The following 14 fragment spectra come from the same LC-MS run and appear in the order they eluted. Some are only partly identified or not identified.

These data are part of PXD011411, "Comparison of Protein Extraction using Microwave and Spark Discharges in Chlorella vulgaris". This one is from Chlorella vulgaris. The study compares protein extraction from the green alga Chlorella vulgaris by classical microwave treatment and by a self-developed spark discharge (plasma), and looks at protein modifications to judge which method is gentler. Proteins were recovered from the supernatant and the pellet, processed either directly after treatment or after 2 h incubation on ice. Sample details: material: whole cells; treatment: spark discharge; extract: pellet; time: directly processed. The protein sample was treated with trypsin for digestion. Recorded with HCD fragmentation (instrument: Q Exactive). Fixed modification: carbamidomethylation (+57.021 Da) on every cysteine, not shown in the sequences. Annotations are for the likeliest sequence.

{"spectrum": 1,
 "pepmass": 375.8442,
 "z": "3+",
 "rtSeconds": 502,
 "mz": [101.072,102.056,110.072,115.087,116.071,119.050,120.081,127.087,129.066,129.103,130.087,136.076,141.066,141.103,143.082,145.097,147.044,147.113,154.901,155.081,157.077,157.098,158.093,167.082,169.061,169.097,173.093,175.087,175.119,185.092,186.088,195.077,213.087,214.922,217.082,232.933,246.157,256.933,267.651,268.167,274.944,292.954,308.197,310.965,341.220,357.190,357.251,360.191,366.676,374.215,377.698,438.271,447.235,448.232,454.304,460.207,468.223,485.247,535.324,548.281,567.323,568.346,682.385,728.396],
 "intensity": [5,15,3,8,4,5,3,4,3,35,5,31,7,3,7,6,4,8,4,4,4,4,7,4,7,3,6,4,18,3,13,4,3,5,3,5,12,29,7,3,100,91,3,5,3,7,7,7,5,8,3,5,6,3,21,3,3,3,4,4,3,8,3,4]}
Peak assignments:
101.072  Imm-Q
102.056  Imm-E
136.076  Imm-Y
158.093  y1-NH3
175.119  y1
246.157  y2
357.190  y3-NH3
374.215  y3
485.247  y4-H2O
Peptide: YKSEDEQAR, probability 0.55

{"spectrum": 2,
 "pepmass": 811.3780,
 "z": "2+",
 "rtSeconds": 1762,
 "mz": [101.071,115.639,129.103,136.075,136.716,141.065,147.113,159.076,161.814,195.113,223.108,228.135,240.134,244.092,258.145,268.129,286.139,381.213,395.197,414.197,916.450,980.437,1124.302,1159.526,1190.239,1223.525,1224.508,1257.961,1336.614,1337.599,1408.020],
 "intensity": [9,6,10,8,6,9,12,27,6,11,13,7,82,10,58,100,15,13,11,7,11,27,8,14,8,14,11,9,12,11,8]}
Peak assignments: -
Peptide: no reliable match

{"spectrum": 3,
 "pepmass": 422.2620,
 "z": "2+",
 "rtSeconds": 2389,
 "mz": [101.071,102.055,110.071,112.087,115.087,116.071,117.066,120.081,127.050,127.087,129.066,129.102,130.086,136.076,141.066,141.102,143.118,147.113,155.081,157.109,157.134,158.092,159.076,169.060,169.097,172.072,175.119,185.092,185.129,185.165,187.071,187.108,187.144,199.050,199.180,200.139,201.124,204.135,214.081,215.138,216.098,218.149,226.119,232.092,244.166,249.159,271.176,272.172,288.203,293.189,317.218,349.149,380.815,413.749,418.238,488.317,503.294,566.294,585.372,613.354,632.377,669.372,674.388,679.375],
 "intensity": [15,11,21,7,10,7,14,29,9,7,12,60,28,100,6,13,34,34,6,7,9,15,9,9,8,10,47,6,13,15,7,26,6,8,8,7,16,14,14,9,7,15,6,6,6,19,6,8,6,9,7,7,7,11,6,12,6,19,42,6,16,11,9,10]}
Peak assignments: -
Peptide: no confident match

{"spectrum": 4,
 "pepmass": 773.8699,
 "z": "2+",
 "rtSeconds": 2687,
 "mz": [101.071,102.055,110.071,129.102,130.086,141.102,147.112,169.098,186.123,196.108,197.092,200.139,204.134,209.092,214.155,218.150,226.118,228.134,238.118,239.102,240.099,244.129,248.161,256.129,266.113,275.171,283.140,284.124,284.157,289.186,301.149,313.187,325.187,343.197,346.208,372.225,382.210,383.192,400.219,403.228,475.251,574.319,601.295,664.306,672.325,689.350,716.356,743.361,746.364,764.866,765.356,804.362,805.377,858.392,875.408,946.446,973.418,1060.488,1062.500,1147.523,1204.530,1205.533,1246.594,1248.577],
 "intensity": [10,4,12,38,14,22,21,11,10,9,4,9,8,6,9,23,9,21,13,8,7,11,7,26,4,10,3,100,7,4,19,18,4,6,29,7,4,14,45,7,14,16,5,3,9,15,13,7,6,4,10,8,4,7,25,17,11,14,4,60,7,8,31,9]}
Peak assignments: -
Peptide: unassigned

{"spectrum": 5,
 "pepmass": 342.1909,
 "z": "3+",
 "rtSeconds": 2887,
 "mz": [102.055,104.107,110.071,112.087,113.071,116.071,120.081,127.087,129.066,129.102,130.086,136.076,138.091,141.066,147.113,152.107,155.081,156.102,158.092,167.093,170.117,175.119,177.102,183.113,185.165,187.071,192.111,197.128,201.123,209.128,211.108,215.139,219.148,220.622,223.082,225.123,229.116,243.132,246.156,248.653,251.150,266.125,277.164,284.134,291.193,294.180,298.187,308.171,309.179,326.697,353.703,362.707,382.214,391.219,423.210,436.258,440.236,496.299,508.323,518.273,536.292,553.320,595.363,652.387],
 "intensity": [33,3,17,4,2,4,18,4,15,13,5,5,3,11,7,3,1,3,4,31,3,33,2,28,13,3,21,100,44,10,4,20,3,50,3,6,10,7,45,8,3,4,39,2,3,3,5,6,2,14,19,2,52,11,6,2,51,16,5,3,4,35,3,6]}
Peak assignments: -
Peptide: no reliable match

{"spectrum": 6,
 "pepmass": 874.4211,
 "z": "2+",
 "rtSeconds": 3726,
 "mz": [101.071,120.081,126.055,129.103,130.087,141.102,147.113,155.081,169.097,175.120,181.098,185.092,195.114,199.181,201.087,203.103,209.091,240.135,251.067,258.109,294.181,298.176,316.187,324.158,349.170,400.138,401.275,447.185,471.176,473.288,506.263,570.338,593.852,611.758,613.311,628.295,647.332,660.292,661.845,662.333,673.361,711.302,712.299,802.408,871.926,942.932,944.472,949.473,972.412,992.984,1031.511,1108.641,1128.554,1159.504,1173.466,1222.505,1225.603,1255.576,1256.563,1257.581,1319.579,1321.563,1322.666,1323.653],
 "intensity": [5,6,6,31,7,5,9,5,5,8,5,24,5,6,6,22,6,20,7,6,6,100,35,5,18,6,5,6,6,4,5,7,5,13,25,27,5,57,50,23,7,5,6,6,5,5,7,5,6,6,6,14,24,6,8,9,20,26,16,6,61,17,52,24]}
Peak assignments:
101.071  Imm-Q
129.103  y1-H2O
130.087  y1-NH3
147.113  y1
185.092  b2-H2O
203.103  b2
298.176  b3-H2O
316.187  b3
324.158  internal PPE
349.170  y3
611.758  y11^2+
628.295  y12-CH4SO^2+
647.332  y6
660.292  y12^2+
1255.576  y12-CH4SO
1319.579  y12
Peptide: TTILPPESDM[Oxidation]QAVSDK, probability 0.90
Precursor error: -4.0 ppm
Explained intensity: 47%
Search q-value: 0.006
Residues whose order the peaks leave open: P6-M10, Q11-V13, S14-D15

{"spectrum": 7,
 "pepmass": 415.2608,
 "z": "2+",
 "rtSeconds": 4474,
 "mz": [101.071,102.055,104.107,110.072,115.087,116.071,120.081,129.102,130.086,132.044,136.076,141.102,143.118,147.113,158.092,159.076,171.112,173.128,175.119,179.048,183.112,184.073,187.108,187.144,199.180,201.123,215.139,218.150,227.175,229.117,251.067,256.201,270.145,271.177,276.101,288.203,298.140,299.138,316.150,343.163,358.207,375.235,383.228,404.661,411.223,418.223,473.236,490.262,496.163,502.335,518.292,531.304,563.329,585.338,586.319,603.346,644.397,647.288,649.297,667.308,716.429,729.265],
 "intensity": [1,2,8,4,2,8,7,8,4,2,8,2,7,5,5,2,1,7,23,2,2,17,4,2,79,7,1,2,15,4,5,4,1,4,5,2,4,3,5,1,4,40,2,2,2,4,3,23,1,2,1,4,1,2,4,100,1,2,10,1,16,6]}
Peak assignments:
158.092  y1-NH3
173.128  internal SI-CO
175.119  y1
183.112  internal SI-H2O
199.180  a2
201.123  internal SI
227.175  b2
229.117  internal LD
271.177  y2-NH3
288.203  y2
298.140  internal LDS-H2O
316.150  internal LDS
358.207  y3-NH3
375.235  y3
473.236  y4-NH3
490.262  y4
585.338  y5-H2O
586.319  y5-NH3
603.346  y5
716.429  y6
Peptide: LILDSIR, probability 0.90
Precursor error: +0.2 ppm
Explained intensity: 69%
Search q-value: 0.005
Residues whose order the peaks leave open: none

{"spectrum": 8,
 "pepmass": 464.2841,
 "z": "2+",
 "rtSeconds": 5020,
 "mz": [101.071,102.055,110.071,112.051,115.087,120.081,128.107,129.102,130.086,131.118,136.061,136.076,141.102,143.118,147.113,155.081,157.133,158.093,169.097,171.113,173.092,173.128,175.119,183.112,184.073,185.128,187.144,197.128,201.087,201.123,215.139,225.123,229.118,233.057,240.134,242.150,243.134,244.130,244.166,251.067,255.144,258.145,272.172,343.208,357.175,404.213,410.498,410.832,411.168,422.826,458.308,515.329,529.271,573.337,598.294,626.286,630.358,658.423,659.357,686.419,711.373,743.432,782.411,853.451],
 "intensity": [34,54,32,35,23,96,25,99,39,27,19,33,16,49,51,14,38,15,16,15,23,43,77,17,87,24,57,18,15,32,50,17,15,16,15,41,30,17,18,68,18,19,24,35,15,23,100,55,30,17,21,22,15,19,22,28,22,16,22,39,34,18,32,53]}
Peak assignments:
101.071  Imm-Q
158.093  y1-NH3
175.119  y1
225.123  b2-NH3
242.150  b2
458.308  y4
573.337  y5
686.419  y6
Peptide: LQLDALVR, probability 0.85
Precursor error: -1.4 ppm
Explained intensity: 12%
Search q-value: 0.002
Residues whose order the peaks leave open: L1-Q2, A5-V7

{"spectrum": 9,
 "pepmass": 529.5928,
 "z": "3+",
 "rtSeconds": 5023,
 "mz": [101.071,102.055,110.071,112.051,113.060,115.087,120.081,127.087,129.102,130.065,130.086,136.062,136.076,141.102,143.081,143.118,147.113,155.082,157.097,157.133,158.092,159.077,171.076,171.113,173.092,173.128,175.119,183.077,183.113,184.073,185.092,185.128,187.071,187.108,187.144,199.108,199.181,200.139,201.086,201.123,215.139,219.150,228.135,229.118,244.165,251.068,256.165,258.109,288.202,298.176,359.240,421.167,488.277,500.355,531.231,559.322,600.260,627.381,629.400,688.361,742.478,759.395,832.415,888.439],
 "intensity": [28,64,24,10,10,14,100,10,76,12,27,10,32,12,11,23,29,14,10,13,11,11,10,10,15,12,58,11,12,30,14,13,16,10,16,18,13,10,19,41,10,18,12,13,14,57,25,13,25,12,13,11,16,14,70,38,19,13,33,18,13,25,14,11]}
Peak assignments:
101.071  Imm-Q
102.055  Imm-E
158.092  y1-NH3
175.119  y1
200.139  a2
228.135  b2
288.202  y2
359.240  y3
488.277  y4
559.322  y5
600.260  b6
688.361  y6
759.395  y7
888.439  y8
Peptide: VQDAADVEAEAEALR, probability 0.99
Precursor error: -1.1 ppm
Explained intensity: 25%
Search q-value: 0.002
Residues whose order the peaks leave open: V1-Q2, D3-D6

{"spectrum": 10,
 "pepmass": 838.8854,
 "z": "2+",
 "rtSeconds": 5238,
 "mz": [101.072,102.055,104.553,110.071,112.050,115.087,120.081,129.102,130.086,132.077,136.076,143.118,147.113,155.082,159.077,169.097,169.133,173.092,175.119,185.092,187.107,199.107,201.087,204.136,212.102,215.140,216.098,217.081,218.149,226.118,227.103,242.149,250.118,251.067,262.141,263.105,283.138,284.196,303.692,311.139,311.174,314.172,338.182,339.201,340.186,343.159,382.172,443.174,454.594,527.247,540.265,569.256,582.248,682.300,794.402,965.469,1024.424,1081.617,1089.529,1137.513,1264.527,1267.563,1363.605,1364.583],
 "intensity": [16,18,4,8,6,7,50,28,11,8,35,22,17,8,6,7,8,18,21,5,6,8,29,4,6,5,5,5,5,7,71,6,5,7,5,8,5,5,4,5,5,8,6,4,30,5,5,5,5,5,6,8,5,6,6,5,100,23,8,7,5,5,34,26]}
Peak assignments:
102.055  Imm-E
136.076  Imm-Y
173.092  a2
175.119  y1
201.087  b2
314.172  b3
338.182  y2
340.186  internal ELP
443.174  internal PSEE
540.265  b5
569.256  y9^2+
582.248  y4
682.300  y11^2+
1024.424  y8
1137.513  y9
1363.605  y11
Peptide: AELPELPSEEDEYR, probability 0.90
Precursor error: -0.9 ppm
Explained intensity: 41%
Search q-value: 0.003
Residues whose order the peaks leave open: A1-E2, P4-E5, P7-E10, D11-E12

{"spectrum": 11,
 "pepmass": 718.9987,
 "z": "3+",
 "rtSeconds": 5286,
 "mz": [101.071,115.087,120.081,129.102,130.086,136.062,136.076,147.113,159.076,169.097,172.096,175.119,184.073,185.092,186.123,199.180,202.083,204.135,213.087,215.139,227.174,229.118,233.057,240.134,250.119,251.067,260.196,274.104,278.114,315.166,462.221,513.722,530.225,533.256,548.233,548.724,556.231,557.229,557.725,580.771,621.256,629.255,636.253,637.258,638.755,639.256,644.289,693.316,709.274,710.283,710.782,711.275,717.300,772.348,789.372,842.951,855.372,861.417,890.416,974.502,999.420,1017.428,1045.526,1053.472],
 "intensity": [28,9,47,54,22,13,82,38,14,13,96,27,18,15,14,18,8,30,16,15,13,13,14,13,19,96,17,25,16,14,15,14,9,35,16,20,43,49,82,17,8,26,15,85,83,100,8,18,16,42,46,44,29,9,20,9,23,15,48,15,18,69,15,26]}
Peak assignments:
101.071  Imm-Q
129.102  y1-H2O
130.086  y1-NH3
136.076  Imm-Y
147.113  y1
186.123  y2-H2O
204.135  y2
315.166  y3-H2O
462.221  y4
533.256  y5
644.289  y6-NH3
717.300  b6
772.348  y7-NH3
789.372  y7
890.416  y8
Peptide: M[Oxidation]PTLEEYGTNLTQQAEEGK, probability 0.90
Precursor error: -2.0 ppm
Explained intensity: 23%
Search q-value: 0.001
Residues whose order the peaks leave open: M1-E6, Y7-L11

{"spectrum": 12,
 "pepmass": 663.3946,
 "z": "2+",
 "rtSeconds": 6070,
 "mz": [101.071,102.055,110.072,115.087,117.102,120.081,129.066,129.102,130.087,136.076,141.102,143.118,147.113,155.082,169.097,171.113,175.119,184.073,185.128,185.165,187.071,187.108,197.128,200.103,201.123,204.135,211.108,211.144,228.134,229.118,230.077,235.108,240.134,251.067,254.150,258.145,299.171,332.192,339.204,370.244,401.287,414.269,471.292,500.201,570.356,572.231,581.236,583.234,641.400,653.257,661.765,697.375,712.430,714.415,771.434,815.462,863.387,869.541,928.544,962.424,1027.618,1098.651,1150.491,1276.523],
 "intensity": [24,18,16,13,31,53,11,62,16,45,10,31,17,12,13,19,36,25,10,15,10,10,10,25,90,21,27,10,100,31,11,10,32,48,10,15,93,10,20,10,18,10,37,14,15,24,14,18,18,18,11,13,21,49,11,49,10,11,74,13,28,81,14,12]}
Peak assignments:
101.071  Imm-Q
175.119  y1
211.108  b2-NH3
228.134  b2
299.171  b3
401.287  y3
714.415  y6
815.462  y7
928.544  y8
1027.618  y9
1098.651  y10
Peptide: VQAVITPTDLLR, probability 0.99
Precursor error: +2.4 ppm
Explained intensity: 35%
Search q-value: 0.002
Residues whose order the peaks leave open: V1-Q2, P7-D9

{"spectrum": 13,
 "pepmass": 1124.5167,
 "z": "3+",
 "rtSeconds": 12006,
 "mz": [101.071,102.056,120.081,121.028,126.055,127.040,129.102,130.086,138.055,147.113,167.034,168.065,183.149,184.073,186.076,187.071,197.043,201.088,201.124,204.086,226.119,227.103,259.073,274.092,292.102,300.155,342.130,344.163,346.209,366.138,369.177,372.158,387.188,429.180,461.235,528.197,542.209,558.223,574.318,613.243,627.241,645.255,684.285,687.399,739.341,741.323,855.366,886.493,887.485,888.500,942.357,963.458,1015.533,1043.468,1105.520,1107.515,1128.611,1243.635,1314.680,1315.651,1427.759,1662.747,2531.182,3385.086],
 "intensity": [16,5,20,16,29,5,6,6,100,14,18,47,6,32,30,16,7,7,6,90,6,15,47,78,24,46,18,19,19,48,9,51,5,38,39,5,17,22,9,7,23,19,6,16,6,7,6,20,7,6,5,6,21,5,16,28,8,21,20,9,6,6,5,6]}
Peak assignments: -
Peptide: none found

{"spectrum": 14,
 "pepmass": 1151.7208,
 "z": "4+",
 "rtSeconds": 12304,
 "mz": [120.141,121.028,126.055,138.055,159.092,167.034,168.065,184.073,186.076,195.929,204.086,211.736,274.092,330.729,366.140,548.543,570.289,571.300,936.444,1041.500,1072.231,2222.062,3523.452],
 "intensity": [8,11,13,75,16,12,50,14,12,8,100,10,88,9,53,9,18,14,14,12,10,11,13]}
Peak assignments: -
Peptide: unknown